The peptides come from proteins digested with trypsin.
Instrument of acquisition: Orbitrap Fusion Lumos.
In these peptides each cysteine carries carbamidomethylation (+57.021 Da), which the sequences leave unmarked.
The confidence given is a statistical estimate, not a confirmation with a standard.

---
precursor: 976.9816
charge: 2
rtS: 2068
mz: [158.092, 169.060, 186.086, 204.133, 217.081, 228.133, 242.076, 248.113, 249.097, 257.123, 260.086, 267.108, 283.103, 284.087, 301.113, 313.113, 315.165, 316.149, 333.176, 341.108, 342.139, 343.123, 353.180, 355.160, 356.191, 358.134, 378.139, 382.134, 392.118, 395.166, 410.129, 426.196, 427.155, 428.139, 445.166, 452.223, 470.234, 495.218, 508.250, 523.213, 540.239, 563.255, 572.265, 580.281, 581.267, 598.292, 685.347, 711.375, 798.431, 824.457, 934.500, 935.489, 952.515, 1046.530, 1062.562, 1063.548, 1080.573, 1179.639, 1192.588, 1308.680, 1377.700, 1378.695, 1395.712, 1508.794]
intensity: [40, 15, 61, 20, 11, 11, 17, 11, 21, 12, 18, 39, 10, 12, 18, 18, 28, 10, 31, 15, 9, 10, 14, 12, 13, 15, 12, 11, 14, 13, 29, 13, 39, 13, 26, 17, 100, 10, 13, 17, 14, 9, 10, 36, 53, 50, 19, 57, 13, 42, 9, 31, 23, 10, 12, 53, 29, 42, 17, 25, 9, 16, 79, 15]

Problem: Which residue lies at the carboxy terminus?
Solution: K = lysine.

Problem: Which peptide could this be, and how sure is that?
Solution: NADGSISEVQQLIQHEGK (confidence 0.99)

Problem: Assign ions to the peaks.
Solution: 158.092 is a2, 169.060 is b2-17, 186.086 is b2, 204.133 is y2, 217.081 is int SE, 228.133 is int VQ, 242.076 is int DGS-18, 249.097 is int HE-18, 257.123 is int QQ, 260.086 is int DGS, 267.108 is int HE, 283.103 is b3-18, 284.087 is b3-17, 301.113 is b3, 315.165 is y3-18, 316.149 is y3-17, 333.176 is y3, 341.108 is b4-17, 356.191 is int VQQ, 358.134 is b4, 395.166 is int QHE, 427.155 is b5-18, 428.139 is b5-17, 445.166 is b5, 452.223 is y4-18, 470.234 is y4, 508.250 is int IQHE, 540.239 is b6-18, 580.281 is y5-18, 581.267 is y5-17, 598.292 is y5, 711.375 is y6, 824.457 is y7, 934.500 is y8-18, 935.489 is y8-17, 952.515 is y8, 1062.562 is y9-18, 1063.548 is y9-17, 1080.573 is y9, 1179.639 is y10, 1308.680 is y11, 1377.700 is y12-18, 1378.695 is y12-17, 1395.712 is y12, 1508.794 is y13

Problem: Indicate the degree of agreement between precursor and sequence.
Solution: Since the calculated m/z is 976.9872, the error works out to -5.8 ppm.

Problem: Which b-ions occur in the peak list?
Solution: b2, b3, b4 and b5.

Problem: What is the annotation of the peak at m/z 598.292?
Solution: m/z 598.292 represents y5, namely the last 5 residues (QHEGK), charge 1+.

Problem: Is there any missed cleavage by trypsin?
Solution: None present.